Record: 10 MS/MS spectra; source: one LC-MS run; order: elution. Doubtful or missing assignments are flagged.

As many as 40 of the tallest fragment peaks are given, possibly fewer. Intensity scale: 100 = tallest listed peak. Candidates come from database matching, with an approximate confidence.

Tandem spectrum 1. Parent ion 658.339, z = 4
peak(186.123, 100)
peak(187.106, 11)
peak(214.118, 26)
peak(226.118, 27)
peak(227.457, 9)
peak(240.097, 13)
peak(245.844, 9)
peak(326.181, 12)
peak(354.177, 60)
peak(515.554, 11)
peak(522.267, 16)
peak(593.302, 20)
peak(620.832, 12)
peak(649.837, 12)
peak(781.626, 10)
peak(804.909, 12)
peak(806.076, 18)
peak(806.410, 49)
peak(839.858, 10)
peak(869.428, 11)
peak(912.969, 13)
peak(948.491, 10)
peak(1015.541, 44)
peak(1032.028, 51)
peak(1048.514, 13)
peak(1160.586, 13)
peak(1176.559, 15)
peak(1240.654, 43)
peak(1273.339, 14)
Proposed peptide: NVPGAQPAAAQQQQPQPEEQKKEK via the M+1 peak [possible]
Fragment matches: 186.123 is a2, 214.118 is b2, 226.118 is int QP, 354.177 is int QQP, 522.267 is int PGAQPA, 620.832 is y10^2, 806.076 is y22^3, 806.410 is b9, 1015.541 is y8, 1032.028 is y18^2, 1240.654 is y10

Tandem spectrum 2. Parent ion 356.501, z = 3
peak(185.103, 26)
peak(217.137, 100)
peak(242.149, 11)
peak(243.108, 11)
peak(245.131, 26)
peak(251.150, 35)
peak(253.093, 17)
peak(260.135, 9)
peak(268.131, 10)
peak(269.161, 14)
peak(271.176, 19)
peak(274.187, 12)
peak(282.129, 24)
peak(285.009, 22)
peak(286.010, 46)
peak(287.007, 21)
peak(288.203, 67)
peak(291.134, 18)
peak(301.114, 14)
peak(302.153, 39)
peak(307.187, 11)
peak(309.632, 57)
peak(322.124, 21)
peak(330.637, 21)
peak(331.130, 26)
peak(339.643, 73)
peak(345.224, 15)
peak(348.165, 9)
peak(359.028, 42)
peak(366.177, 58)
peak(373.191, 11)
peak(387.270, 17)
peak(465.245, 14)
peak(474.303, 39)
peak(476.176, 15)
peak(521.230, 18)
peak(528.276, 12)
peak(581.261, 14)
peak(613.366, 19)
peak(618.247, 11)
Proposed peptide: MIGANPDAVR + an aluminium ion in place of three protons (+23.958 Da) (site open) [probable]
Organism: Chaetomium thermophilum
Fragment matches: 217.137 is a2, 242.149 is int IGA, 243.108 is int GAN, 245.131 is b2, 274.187 is y2, 282.129 is y5-H2O^2, 291.134 is y5^2, 302.153 is b3, 339.643 is y6-NH3^2, 345.224 is y3, 373.191 is b4, 581.261 is y5

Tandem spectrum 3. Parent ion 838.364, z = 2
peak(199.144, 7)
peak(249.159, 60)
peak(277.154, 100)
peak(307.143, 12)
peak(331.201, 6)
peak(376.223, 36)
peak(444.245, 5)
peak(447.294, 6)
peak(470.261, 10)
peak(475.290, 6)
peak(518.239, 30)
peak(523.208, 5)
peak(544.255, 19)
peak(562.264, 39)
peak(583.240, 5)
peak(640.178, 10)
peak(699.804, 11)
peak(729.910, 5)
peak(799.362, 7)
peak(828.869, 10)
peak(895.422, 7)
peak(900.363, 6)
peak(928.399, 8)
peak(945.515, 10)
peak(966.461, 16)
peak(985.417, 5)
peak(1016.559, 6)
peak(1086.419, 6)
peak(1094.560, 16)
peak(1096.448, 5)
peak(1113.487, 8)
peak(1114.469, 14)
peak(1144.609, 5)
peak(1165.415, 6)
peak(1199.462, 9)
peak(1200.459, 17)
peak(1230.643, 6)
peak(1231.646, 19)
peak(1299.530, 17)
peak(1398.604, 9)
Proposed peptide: YLVVNADEGEPGTC(+57.02)K with an aluminium ion in place of three protons (+23.958 Da); the site is not settled [probable]
Organism: Chaetomium thermophilum
Fragment matches: 199.144 is int VV, 249.159 is a2, 277.154 is b2, 307.143 is y2, 376.223 is b3, 447.294 is a4, 475.290 is b4, 544.255 is y5-H2O, 562.264 is y5, 799.362 is b7, 928.399 is b8, 985.417 is b9, 1096.448 is b10-H2O, 1114.469 is b10

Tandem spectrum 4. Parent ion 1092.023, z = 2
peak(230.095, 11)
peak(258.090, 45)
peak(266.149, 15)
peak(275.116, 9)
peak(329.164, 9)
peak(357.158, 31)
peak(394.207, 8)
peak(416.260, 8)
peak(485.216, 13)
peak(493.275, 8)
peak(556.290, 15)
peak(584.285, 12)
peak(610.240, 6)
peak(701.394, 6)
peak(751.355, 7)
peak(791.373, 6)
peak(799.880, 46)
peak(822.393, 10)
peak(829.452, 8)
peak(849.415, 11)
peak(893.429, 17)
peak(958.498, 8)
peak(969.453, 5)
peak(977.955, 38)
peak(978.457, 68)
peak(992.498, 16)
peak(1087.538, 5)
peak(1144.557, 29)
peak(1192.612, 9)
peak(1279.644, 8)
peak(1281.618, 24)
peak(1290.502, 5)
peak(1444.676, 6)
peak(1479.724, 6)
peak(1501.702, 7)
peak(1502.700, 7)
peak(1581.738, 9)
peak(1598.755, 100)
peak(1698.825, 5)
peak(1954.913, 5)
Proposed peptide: AGVPC(+57.02)VPGYHGEEQGVEQLR via the M+1 peak [confident]
Cleavages seen: 12 of 19
Organism: Chaetomium thermophilum
Order not shown by the fragments: A1-V3, P4-C5, G15-E17, Q18-R20
Fragment matches: 230.095 is int PC(+57.02)-CO, 258.090 is int PC(+57.02), 357.158 is int VPC(+57.02), 416.260 is y3, 485.216 is b5, 556.290 is a6, 584.285 is b6, 701.394 is y6, 751.355 is y13^2, 791.373 is y14-NH3^2, 799.880 is y14^2, 829.452 is y7, 849.415 is y15^2, 958.498 is y8, 969.453 is y17-NH3^2, 977.955 is y17^2, 978.457 is y17^2+i, 1087.538 is y9, 1144.557 is y10, 1281.618 is y11, 1444.676 is y12, 1501.702 is y13, 1502.700 is y13+i, 1581.738 is y14-NH3, 1598.755 is y14, 1954.913 is y17

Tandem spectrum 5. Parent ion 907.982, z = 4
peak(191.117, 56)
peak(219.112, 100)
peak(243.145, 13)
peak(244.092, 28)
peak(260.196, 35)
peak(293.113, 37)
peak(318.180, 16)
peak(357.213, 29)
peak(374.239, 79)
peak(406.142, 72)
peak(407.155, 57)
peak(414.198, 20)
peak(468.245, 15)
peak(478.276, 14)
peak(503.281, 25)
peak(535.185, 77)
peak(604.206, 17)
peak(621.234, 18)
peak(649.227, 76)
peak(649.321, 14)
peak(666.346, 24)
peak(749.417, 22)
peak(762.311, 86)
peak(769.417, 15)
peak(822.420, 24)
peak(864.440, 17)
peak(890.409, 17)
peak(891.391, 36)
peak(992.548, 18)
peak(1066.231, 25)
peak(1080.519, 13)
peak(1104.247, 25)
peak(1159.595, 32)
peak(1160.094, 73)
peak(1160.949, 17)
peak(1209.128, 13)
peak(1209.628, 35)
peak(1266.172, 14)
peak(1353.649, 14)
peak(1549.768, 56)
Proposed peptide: FAVNSTIVQHIVPTSQINKPVATTSEDGTTTNKK via the M+2 peak [probable]
Cleavages seen: 10 of 33
Organism: Chaetomium thermophilum
Order not shown by the fragments: F1-A2, N4-I11, P13-K19, P20-V21, A22-T24, S25-E26, G28-K33
Fragment matches: 191.117 is a2, 219.112 is b2, 318.180 is b3, 414.198 is int PTSQ, 478.276 is int IVQH, 749.417 is y7, 864.440 is y8, 1080.519 is y10, 1159.595 is y22^2, 1160.094 is y22^2+i, 1160.949 is b33^3, 1209.128 is y23^2, 1209.628 is y23^2+i, 1353.649 is y13, 1549.768 is y15

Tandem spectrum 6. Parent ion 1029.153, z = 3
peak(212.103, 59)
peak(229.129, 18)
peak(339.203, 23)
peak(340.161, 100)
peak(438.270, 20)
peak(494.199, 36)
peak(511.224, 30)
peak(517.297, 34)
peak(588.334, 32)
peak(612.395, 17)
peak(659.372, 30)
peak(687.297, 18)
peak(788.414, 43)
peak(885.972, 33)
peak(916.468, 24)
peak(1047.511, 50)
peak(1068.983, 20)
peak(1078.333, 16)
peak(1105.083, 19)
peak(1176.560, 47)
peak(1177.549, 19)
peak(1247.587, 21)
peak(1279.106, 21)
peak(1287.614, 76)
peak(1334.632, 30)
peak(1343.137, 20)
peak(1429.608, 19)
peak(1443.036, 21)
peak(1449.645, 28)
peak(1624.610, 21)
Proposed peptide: GNPNQPLGAVTKDDVEDSAEMQEAAEQLK via the M+1 peak [probable]
Cleavages seen: 12 of 28
Organism: Chaetomium thermophilum
Order not shown by the fragments: G1-Q5, P6-V10, T11-E16, E26-K29
Fragment matches: 212.103 is int NP, 339.203 is int QPL, 340.161 is int PNQ, 438.270 is int PLGAV, 494.199 is b5-NH3, 511.224 is b5, 517.297 is y4, 588.334 is y5, 659.372 is y6, 788.414 is y7, 916.468 is y8, 1047.511 is y9, 1068.983 is y19^2, 1176.560 is y10, 1247.587 is y11, 1279.106 is y24-NH3^2, 1287.614 is y24^2, 1334.632 is y12, 1343.137 is y25-NH3^2, 1449.645 is y13

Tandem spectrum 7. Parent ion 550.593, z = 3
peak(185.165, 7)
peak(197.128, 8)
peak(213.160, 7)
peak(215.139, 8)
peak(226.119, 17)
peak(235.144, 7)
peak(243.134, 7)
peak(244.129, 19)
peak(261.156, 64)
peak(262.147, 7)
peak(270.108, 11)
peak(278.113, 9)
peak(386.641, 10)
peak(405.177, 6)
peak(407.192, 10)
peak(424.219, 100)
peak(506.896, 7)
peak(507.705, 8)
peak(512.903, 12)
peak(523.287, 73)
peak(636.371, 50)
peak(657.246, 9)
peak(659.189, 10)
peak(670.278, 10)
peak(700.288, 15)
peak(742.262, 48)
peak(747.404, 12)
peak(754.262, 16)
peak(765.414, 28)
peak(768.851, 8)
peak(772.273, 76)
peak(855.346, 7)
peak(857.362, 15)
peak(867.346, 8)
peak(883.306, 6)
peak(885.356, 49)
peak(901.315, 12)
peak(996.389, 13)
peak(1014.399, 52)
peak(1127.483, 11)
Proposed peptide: LPGDYSDIEIVYNK with an aluminium ion in place of three protons (+23.958 Da); the site is not settled [probable]
Organism: Chaetomium thermophilum
Fragment matches: 185.165 is int IV-CO, 213.160 is int IV, 215.139 is int IE-CO, 243.134 is int IE, 244.129 is y2-NH3, 261.156 is y2, 262.147 is y4^2, 278.113 is int YN, 407.192 is y3-NH3, 424.219 is y3, 523.287 is y4, 636.371 is y5, 657.246 is b6, 659.189 is int PGD(+23.96)YSD, 747.404 is y6-H2O, 754.262 is b7-H2O, 765.414 is y6, 768.851 is y13^2, 772.273 is b7, 857.362 is a8, 867.346 is b8-H2O, 885.356 is b8, 996.389 is b9-H2O, 1014.399 is b9, 1127.483 is b10

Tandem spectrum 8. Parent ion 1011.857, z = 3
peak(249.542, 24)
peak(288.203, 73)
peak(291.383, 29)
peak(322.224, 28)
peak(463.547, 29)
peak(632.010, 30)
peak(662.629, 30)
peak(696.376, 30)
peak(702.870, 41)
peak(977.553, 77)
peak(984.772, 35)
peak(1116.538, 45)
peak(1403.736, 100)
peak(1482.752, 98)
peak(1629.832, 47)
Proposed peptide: DLANRLGSENLALDFPGGSQPLAHGVDIR via the M+1 peak [possible]
Fragment matches: 288.203 is y2, 696.376 is y6, 977.553 is y9, 1403.736 is y14, 1482.752 is b14, 1629.832 is b15

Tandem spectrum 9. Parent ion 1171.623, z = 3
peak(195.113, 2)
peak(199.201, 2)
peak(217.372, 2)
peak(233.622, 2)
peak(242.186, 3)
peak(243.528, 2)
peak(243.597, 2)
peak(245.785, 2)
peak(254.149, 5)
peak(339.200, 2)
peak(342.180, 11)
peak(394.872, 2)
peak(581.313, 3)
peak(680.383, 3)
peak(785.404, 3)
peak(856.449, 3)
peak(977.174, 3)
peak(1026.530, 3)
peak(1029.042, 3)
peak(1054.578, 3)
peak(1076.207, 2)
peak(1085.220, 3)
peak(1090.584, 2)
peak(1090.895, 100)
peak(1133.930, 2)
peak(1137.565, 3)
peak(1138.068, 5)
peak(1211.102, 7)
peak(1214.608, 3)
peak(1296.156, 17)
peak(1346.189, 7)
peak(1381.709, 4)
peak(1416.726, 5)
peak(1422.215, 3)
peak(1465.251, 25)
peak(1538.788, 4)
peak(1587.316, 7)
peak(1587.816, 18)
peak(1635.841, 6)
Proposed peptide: LKPPFPAAVGLFGC(+57.02)PSTVANVETVSVAPTIC(+57.02)RR via the M+1 peak [probable]
Cleavages seen: 9 of 32
Organism: Chaetomium thermophilum
Order not shown by the fragments: L1-K2, A7-V9, G10-L11, G13-C14, P15-R33
Fragment matches: 242.186 is b2, 339.200 is int PAAV, 342.180 is int PPF, 785.404 is y6-NH3, 856.449 is y7-NH3, 1029.042 is y19^2, 1090.895 is y31^3, 1137.565 is y21^2, 1138.068 is y21^2+i, 1211.102 is y22^2, 1296.156 is y24^2, 1416.726 is y27^2, 1465.251 is y28^2, 1538.788 is y29^2, 1587.316 is y30^2, 1587.816 is y30^2+i, 1635.841 is y31^2

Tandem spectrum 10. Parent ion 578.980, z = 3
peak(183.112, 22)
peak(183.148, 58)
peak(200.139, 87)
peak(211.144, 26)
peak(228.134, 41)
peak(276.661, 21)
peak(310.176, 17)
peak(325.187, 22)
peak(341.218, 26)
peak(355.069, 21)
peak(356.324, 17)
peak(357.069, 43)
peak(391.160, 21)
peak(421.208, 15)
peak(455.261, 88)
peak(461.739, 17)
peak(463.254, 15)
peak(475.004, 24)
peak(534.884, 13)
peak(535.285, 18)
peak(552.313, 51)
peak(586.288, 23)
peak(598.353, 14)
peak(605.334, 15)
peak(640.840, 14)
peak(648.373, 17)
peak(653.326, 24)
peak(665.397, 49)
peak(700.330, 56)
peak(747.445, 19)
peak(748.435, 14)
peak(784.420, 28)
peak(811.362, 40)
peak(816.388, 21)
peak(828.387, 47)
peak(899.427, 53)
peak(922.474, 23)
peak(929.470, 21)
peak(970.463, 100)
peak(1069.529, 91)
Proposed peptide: NLLNPLVAAQNFEYK via the M+1 peak [confident]
Cleavages seen: 11 of 14
Organism: Chaetomium thermophilum
Order not shown by the fragments: N1-L2, F12-E13, Y14-K15
Fragment matches: 183.148 is int PL-CO, 200.139 is a2, 211.144 is int PL, 228.134 is b2, 310.176 is y2, 325.187 is int LNP, 341.218 is b3, 391.160 is int NFE, 421.208 is y3-H2O, 455.261 is b4, 535.285 is b5-NH3, 552.313 is b5, 586.288 is y4, 648.373 is b6-NH3, 665.397 is b6, 700.330 is y5, 747.445 is b7-NH3, 811.362 is y6-NH3, 828.387 is y6, 899.427 is y7, 970.463 is y8, 1069.529 is y9

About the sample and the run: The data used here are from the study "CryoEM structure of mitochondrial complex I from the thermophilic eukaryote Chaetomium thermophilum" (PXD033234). The sample was taken from Thermochaetoides thermophila. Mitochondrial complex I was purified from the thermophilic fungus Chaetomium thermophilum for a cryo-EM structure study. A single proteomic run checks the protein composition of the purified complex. The sample: material: purified mitochondrial complex I. Enzyme: trypsin. Mass spectrometer: Orbitrap Fusion Lumos. Fragmentation method: HCD.